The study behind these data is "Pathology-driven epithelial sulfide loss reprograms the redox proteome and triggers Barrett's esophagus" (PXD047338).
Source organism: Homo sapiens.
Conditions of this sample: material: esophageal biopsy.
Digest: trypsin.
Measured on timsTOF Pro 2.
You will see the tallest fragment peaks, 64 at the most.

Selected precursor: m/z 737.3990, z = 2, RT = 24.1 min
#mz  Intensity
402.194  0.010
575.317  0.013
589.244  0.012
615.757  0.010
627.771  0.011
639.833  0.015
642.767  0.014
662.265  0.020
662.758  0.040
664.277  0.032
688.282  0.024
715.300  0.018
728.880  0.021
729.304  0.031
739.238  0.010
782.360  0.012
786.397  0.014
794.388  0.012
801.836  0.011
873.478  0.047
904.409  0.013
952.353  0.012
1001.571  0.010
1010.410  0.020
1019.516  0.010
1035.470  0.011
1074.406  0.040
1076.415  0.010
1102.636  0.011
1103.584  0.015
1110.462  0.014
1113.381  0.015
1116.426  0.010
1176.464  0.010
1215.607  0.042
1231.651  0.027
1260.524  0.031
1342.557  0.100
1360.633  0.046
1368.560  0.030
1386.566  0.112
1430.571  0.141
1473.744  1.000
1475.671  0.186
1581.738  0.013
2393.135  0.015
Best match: LEETKGQINNSIK (probable, 90%)
PTMs: none; Chemical formula: C62H108N18O23; Monoisotopic mass: 1472.7835 Da; Precursor mass error: -0.0 ppm; Backbone bonds with an ion: 6 of 12; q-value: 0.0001; Protein match: Serpin B5 (SERPINB5, P36952); Protein's organism: Homo sapiens
What each peak is:
575.32	y5
873.48	y8
1001.57	y9
1102.64	y10
1231.65	y11
786.40	b7
728.88	precursor-NH3 2+